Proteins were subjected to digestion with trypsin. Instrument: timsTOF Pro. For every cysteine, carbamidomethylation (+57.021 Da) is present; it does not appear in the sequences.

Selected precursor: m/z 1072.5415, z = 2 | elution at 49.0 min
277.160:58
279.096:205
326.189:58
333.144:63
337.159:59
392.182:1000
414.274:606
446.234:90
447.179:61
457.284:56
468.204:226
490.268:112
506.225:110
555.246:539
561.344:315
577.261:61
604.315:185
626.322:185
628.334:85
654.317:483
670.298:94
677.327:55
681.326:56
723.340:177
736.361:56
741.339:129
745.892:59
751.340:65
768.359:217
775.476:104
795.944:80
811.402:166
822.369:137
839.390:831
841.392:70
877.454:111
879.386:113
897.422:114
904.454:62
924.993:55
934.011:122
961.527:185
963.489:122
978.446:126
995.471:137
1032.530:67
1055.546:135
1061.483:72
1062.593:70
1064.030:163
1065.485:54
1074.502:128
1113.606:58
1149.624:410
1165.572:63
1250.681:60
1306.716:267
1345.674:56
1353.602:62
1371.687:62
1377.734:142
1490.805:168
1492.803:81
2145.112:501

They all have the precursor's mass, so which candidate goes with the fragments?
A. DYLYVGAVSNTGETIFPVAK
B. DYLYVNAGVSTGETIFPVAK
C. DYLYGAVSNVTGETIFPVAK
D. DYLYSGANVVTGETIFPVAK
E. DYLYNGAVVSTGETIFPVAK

Candidate B, DYLYVNAGVSTGETIFPVAK. Per candidate, the matched b and y ions number 11 for A, 15 for B, 8 for C, 8 for D and 10 for E.

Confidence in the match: very strong
Annotated peaks:
- 279.10: b2
- 392.18: b3
- 414.27: y4
- 457.28: internal IFPV
- 490.27: internal LYVN
- 555.25: b4
- 561.34: y5
- 626.32: a5
- 654.32: b5
- 745.89: y15++
- 751.34: b6-NH3
- 768.36: b6
- 775.48: y7
- 811.40: a7
- 822.37: b7-NH3
- 839.39: b7
- 879.39: b8-NH3
- 924.99: y18-NH3++
- 961.53: y9
- 978.45: b9-NH3
- 995.47: b9
- 1062.59: y10
- 1064.03: prec-NH3++
- 1065.49: b10-NH3
- 1149.62: y11
- 1165.57: b11-H2O
- 1490.81: y15